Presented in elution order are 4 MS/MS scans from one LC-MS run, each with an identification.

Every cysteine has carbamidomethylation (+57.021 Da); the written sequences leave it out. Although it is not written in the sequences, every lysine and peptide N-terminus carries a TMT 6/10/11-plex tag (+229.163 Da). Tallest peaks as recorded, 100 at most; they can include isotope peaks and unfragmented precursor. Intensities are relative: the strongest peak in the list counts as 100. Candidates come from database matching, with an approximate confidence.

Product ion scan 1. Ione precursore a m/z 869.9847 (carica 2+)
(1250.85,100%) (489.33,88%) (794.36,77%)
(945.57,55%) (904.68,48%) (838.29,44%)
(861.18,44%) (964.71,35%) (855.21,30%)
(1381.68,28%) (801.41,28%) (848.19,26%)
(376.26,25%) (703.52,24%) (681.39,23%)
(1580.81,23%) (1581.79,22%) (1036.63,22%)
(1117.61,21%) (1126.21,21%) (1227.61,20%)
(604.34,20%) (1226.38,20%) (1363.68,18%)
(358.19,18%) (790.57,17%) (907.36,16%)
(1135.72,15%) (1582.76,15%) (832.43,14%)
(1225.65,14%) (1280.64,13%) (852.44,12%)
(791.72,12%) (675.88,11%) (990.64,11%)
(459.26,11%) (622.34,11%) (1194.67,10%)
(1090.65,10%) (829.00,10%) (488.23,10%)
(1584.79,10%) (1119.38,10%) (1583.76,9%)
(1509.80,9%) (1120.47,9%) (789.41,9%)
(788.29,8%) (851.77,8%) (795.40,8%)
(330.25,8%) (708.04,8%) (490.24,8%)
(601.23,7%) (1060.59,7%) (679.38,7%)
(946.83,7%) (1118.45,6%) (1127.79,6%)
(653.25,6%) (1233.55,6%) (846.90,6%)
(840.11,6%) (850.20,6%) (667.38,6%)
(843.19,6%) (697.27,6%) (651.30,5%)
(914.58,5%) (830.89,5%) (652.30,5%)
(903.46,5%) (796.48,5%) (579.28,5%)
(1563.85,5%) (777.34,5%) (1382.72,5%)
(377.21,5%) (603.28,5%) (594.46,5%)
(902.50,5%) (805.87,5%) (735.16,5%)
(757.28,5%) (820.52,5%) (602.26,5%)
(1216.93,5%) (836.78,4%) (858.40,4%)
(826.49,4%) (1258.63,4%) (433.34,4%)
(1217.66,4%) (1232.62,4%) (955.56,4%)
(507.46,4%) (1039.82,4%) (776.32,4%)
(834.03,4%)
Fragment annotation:
y1+	376.26
y2+	489.33
y4+	703.52
y5+	832.43
y6+	945.57
y7+	1060.59
y8+	1117.61
y9+	1280.64
y10+	1381.68
b1+	358.19
b2+	459.26
b3+	622.34
b4+	679.38
b5+	794.36
b6+	907.36
b7+	1036.63
b10+	1363.68
b5-H2O+	776.32
b5-NH3+	777.34
b9-H2O+	1232.62
b9-NH3+	1233.55
a1+	330.25
a3+	594.46
a4+	651.30
y3+ or b3-H2O+	604.34
precursor-H2O++	861.18
y1+ M+1	377.21
y2+ M+1	490.24
b5+ M+1	795.40
y10+ M+1	1382.72
Sequence: QTYGDIEVDLK (prob. 99%)
Molecular formula: C72[13C]8H129N15[15N]2O25
Theoretical neutral mass: 1737.9555 Da
Bond coverage: 9 of 10
Order not shown by the fragments: V8-D9

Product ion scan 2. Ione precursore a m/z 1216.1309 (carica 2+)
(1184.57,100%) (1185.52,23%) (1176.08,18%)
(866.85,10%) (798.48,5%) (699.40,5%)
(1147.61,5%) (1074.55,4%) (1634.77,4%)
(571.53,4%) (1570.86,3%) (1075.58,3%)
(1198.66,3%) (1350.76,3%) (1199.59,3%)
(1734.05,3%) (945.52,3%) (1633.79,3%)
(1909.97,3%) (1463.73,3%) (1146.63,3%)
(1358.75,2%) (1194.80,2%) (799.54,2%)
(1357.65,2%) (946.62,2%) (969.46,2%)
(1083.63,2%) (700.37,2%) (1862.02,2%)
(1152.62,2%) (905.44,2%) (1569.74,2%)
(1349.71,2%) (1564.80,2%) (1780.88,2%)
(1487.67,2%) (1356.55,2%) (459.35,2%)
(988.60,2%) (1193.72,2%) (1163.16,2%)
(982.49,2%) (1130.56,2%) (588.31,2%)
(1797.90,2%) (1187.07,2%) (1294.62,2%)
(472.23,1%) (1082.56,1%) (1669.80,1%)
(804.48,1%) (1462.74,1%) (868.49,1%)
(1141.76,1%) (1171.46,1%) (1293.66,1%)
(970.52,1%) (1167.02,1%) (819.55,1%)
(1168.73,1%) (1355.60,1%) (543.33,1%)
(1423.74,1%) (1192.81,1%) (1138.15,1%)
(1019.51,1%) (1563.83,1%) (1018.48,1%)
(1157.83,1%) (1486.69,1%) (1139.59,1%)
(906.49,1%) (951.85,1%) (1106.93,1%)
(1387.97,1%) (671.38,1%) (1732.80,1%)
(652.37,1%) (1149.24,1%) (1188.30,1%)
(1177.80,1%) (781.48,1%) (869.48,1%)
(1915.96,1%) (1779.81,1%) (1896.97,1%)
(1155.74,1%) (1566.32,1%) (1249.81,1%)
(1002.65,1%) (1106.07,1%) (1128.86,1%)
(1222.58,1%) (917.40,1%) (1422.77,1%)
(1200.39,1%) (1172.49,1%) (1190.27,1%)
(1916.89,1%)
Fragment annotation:
y6+	969.46
y9+	1357.65
y12++	866.85
b3+	571.53
b4+	699.40
b5+	798.48
b6+	945.52
b7+	1074.55
b4+ M+1	700.37
b5+ M+1	799.54
y6+ M+1	970.52
b7+ M+1	1075.58
Sequence: QNVQVFEFQLTSEEM(ox)K (prob. 90%)
Molecular formula: C102[13C]8H173N23[15N]2O34S
Theoretical neutral mass: 2430.2507 Da
Bond coverage: 6 of 15
Order not shown by the fragments: Q1-V3, F8-L10, T11-K16

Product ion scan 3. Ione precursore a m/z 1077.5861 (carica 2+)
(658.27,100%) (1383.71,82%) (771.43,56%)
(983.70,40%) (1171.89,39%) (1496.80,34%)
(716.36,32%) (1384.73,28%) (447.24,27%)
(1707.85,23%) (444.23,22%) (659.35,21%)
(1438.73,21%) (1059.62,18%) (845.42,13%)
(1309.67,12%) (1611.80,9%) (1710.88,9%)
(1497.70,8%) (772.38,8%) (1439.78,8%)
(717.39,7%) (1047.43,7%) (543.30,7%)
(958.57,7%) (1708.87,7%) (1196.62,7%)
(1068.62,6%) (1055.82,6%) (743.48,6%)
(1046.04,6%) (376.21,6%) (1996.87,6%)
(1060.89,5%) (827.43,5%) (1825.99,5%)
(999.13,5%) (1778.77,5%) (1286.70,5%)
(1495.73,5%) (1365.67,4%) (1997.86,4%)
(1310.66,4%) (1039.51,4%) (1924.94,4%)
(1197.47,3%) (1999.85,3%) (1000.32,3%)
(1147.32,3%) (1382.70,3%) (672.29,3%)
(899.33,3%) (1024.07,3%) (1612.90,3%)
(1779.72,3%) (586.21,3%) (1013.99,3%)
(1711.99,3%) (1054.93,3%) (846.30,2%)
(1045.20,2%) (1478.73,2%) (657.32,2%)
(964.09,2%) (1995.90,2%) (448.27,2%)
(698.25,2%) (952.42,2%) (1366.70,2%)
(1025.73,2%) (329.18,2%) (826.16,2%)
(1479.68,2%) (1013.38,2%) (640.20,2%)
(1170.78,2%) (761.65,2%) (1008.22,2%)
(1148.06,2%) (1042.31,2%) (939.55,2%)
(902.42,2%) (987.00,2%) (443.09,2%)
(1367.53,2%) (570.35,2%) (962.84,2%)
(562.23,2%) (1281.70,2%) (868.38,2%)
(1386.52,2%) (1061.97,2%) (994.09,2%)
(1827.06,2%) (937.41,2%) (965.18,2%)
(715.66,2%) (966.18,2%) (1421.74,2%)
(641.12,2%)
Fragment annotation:
y1+	376.21
y2+	447.24
y4+	659.35
y5+	716.36
y6+	845.42
y7+	958.57
y10+	1286.70
y11+	1383.71
y12+	1496.80
y13+	1611.80
y14+	1710.88
y15+	1825.99
b1+	329.18
b2+	444.23
b3+	543.30
b4+	658.27
b5+	771.43
b7+	983.70
b9+	1196.62
b10+	1309.67
b11+	1438.73
b12+	1495.73
b14+	1707.85
b15+	1778.77
y6-H2O+	827.43
y11-H2O+	1365.67
b11-NH3+	1421.74
a5+	743.48
precursor-H2O++	1068.62
y2+ M+1	448.27
y5+ M+1	717.39
b5+ M+1	772.38
y6+ M+1	846.30
b9+ M+1	1197.47
b10+ M+1	1310.66
y11+ M+1	1384.73
b11+ M+1	1439.78
y12+ M+1	1497.70
y13+ M+1	1612.90
b14+ M+1	1708.87
y14+ M+1	1711.99
b15+ M+1	1779.72
y15+ M+1	1827.06
Sequence: VDVDIPDVNIEGPDAK (prob. 99%)
Molecular formula: C89[13C]8H158N20[15N]2O32
Theoretical neutral mass: 2153.1622 Da
Bond coverage: 13 of 15
Order not shown by the fragments: V8-N9, P13-D14

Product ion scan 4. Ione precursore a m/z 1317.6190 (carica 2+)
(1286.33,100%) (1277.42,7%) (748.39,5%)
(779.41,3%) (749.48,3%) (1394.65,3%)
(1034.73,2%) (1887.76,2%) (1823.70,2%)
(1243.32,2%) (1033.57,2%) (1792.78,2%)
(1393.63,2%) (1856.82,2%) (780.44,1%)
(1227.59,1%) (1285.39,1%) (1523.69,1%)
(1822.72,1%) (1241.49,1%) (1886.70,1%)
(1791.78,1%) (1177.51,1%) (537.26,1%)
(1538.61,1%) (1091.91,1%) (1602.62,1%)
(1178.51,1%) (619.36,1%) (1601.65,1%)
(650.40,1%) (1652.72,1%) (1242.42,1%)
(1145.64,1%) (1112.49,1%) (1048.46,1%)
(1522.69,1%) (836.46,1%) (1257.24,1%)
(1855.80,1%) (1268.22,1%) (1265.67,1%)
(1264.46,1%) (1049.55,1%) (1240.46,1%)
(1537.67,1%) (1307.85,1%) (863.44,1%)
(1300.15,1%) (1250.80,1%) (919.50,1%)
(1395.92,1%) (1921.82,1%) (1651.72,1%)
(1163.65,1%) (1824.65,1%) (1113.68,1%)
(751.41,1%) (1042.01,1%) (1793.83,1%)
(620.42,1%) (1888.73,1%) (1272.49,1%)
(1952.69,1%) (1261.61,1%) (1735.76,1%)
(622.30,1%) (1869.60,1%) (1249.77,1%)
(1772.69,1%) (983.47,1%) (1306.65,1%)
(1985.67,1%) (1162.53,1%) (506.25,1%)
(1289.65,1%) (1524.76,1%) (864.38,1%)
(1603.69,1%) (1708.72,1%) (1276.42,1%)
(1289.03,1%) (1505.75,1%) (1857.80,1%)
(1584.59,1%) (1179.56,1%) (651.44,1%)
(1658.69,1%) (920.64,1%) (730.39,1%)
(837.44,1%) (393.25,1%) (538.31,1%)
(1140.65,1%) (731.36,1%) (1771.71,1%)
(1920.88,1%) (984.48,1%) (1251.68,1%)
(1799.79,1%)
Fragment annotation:
y6+	748.39
y9+	1033.57
b4+	779.41
y6+ M+1	749.48
b4+ M+1	780.44
Sequence: FCLEGM(ox)EESGSEGLDELIFAR (prob. 90%)
Molecular formula: C110[13C]4H177N26[15N]O40S2
Theoretical neutral mass: 2633.2192 Da
Bond coverage: 3 of 20
Order not shown by the fragments: F1-E4, G5-E12, G13-D15, E16-R21

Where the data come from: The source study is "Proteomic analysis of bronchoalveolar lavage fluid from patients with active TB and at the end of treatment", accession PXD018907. The material is from Homo sapiens. The sample: material: bronchoalveolar lavage fluid supernatant; mixed groups: active TB pretreatment and end of treatment in one TMT set; extract: albumin and IgG depleted, C18 StageTip fractionated peptides; fraction: fraction 3. The peptides come from proteins digested with trypsin. Spectra from Orbitrap Fusion Lumos, fragmentation method CID. The fragment scans are low resolution (about ±0.5 m/z).